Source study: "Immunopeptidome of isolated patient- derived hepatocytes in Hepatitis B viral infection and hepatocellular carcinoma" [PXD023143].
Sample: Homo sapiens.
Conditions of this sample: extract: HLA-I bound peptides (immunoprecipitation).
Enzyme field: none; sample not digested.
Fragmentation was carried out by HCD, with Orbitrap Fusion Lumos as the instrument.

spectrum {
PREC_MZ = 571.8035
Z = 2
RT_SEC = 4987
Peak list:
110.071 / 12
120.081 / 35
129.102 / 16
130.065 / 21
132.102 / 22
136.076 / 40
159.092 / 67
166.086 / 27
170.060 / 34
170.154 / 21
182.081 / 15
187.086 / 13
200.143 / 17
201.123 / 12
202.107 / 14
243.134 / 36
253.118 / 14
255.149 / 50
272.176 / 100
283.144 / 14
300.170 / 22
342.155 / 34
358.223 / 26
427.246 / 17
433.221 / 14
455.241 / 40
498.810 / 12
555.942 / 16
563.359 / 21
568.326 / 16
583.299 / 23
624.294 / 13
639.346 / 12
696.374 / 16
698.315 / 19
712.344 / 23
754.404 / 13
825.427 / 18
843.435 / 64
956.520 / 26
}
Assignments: {"132.102": "y1", "639.346": "y5", "696.374": "y6", "843.435": "y7", "956.520": "y8", "300.170": "b2", "754.404": "b6", "243.134": "y2-H2O", "825.427": "y7-H2O", "433.221": "b7-NH3++", "272.176": "a2", "342.155": "internal FGH", "455.241": "internal LFGH", "110.071": "imm. H", "120.081": "imm. F", "159.092": "imm. W"}
Possible sequences:
- WLFGHIQEL 0.99
PTMs: none
Theoretical neutral mass: 1141.5920 Da
Error: +0.4 ppm
Share of listed intensity explained: 52%
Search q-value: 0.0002
Source protein: Cytochrome P450 4A11 (CYP4A11, Q02928)
Organism: Homo sapiens
Observed mass: 1141.592 Da
Stretches of unproven order: H5-I6, Q7-E8